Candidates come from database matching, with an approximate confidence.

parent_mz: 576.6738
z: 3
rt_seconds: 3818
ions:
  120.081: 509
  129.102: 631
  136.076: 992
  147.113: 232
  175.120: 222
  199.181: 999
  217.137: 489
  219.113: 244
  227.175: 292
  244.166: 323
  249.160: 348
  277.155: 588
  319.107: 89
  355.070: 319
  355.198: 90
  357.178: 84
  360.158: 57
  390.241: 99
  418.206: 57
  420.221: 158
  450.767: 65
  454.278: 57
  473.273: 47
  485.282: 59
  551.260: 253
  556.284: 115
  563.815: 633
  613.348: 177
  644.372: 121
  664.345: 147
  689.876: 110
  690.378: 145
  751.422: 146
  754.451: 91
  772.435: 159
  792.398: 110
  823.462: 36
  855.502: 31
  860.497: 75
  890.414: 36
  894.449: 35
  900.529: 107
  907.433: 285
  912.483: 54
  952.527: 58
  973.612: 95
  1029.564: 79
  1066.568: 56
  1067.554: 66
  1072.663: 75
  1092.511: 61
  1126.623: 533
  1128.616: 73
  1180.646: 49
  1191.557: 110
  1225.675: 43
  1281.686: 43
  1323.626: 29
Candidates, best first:
1. LIYLVPEKQLLNER (99%)
Modified residues: none
Calculated monoisotopic mass: 1726.9982 Da
Mass error: +0.8 ppm
Intensity explained: 52%
Cleavages seen: 10 of 13
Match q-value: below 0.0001
Peak labels: 136.076 [Imm-Y], 175.120 [y1], 199.181 [a2], 227.175 [b2], 249.160 [internal IY-CO], 277.155 [internal IY], 355.198 [internal PEK], 357.178 [internal LNE], 390.241 [b3], 418.206 [y3], 450.767 [y7^2], 473.273 [internal YLVP], 563.815 [y9^2], 613.348 [y10^2], 644.372 [y5], 751.422 [y12^2], 772.435 [y6], 900.529 [y7], 1029.564 [y8], 1126.623 [y9], 1225.675 [y10]

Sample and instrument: The sample comes from Mus musculus. Conditions of this sample: material: nuclear extract; extract: GFP-trap immunoprecipitate. Protein digestion was performed with trypsin. Mass spectrometer Q Exactive HF-X, fragmentation HCD.